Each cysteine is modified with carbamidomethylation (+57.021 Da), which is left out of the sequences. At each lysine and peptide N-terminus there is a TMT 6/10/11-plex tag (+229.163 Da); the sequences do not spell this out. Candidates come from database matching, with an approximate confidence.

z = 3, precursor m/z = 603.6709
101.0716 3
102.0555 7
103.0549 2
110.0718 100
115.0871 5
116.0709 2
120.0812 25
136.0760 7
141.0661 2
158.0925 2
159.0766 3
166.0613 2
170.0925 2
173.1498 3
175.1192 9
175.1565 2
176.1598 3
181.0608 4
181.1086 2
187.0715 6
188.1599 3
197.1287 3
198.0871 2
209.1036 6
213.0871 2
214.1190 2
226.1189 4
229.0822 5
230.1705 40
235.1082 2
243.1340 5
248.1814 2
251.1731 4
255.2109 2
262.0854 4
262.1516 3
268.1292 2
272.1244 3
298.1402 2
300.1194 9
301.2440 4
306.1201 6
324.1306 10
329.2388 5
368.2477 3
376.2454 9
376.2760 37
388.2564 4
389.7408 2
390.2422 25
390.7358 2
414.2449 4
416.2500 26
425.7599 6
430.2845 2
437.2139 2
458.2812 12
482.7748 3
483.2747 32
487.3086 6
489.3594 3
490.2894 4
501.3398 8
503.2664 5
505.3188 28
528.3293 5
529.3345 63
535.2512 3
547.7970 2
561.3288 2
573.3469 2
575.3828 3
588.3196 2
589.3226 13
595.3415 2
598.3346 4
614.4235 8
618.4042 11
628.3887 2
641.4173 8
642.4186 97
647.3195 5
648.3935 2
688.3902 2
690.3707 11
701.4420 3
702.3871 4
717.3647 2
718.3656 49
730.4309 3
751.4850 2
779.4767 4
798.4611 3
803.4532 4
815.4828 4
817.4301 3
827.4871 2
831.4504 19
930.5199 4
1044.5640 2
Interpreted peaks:
376.2760 y1+
505.3188 y2+
618.4042 y3+
329.2388 b1+
458.2812 b2+
589.3226 b3+
718.3656 b4+
831.4504 b5+
930.5199 b6+
1044.5640 b7+
487.3086 y2-H2O+
701.4420 y4-CH4SO+
815.4828 y5-CH4SO+
301.2440 a1+
430.2845 a2+
561.3288 a3+
690.3707 a4+
803.4532 a5+
102.0555 E immonium
230.1705 intact tag
First choice: VEMEIVNM(ox)LEK 99%
Modifications: oxidation on M8
Chemical formula: C73[13C]8H139N15[15N]2O24S2
Precursor error: +4.4 ppm
Backbone bonds with an ion: 10 of 10
Taxon: Mus musculus
Observed mass: 1807.991 Da
Residues the ladder does not order: none

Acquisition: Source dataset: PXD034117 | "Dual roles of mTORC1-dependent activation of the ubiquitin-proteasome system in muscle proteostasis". In terms of species, the sample is from Mus musculus. Recorded for this sample: material: skeletal muscle. The protease used was trypsin. Data were collected on Q Exactive HF.